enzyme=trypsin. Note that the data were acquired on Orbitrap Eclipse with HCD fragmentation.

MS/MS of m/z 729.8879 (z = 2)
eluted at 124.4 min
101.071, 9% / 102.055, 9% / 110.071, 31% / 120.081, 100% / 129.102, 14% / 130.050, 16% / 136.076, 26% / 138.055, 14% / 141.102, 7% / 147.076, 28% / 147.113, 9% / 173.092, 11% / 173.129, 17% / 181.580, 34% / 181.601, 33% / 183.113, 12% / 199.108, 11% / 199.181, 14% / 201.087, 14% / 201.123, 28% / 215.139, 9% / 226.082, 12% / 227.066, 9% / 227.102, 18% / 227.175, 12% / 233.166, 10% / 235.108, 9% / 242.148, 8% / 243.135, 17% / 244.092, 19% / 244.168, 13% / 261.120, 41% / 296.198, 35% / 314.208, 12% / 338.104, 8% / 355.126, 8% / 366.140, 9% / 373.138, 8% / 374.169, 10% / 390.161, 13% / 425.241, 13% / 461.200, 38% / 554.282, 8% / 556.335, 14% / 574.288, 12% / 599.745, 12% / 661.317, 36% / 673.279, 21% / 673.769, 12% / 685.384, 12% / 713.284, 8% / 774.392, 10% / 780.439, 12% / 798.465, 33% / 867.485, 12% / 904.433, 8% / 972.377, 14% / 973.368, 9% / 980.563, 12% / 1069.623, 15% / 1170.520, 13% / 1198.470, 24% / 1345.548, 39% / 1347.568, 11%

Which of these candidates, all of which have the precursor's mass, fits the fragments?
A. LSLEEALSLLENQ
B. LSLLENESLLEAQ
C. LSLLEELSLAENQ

C, LSLLEELSLAENQ.

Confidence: almost certain
What each peak is: 147.076 -> y1, 261.120 -> y2, 390.161 -> y3, 461.200 -> y4, 574.288 -> y5, 661.317 -> y6, 774.392 -> y7, 201.123 -> b2, 314.208 -> b3, 556.335 -> b5, 685.384 -> b6, 798.465 -> b7, 1069.623 -> b10, 130.050 -> y1-NH3, 244.092 -> y2-NH3, 373.138 -> y3-NH3, 183.113 -> b2-H2O, 296.198 -> b3-H2O, 780.439 -> b7-H2O, 867.485 -> b8-H2O, 980.563 -> b9-H2O, 173.129 -> a2, 101.071 -> Q immonium, 102.055 -> E immonium